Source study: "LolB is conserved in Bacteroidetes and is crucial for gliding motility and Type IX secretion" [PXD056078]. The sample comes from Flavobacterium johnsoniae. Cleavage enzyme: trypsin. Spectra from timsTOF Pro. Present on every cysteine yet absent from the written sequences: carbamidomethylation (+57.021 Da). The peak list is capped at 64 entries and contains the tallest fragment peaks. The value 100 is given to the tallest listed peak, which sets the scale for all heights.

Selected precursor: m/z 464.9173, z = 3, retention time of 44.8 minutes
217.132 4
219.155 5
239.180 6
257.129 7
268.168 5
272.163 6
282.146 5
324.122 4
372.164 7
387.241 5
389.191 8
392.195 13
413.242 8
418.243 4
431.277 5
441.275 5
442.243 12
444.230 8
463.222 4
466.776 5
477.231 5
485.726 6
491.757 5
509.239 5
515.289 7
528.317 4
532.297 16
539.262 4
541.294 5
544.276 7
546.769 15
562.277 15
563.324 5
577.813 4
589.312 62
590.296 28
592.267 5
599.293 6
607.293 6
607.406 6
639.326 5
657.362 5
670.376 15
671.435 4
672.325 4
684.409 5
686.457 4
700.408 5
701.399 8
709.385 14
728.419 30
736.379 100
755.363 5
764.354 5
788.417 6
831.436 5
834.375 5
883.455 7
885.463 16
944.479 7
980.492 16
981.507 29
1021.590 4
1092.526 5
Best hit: LGIEPFFFSHAK
Estimated confidence: 90%
PTMs: none; Formula: C69H97N15O16; Theoretical neutral mass: 1391.7238 Da; Precursor mass error: +4.5 ppm; Bond coverage: 5 of 11; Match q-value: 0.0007; Precursor neutral mass: 1391.730 Da
Ions assigned:
ion	m/z
b4	413.242
y4	442.243
y9-NH3^2	546.769
y5	589.312
b6	657.362
y6	736.379
y7	883.455
y8	980.492
y9-NH3	1092.526